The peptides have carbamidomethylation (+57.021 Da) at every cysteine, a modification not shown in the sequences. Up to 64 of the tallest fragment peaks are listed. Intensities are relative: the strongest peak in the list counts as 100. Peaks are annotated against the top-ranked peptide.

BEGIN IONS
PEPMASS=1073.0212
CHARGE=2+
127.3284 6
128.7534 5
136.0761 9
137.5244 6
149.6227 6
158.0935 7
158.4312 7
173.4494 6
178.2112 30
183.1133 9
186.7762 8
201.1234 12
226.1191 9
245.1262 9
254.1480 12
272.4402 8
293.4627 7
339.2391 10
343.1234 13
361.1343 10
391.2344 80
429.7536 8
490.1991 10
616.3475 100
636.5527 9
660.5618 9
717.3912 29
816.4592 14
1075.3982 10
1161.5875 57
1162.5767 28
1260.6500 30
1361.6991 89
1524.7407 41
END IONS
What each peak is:
mz,ion
136.0761,immonium Y
183.1133,b2-H2O
201.1234,b2
226.1191,internal PQ
254.1480,b3-H2O
361.1343,internal SASD
391.2344,y3
616.3475,y5
717.3912,y6
816.4592,y7
1161.5875,y10
1260.6500,y11
1361.6991,y12
1524.7407,y13
Best candidate: LSASDFYTVTEDVTPQPFK
Match probability: 0.99
Chemical formula: C98H145N21O33
Calculated monoisotopic mass: 2144.0314 Da
Precursor mass error: -1.6 ppm
Bond coverage: 9 of 18
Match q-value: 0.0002
Source protein: Uncharacterized protein LOC113492616 isoform X1 (LOC113492616, A0A7E5VCI5)
Protein positions: 648-666
Protein's organism: Trichoplusia ni

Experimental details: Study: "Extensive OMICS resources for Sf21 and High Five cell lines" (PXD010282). Species listed for the study: Spodoptera frugiperda and Trichoplusia ni. Sample conditions: strain: High Five; material: cells; extract: tryptic peptides, high pH reversed-phase prefractionated; method: MaxQuant Andromeda peak list, HCD FTMS. The digesting enzyme was trypsin. Fragments with a clear isotope pattern were recalculated as singly charged ions.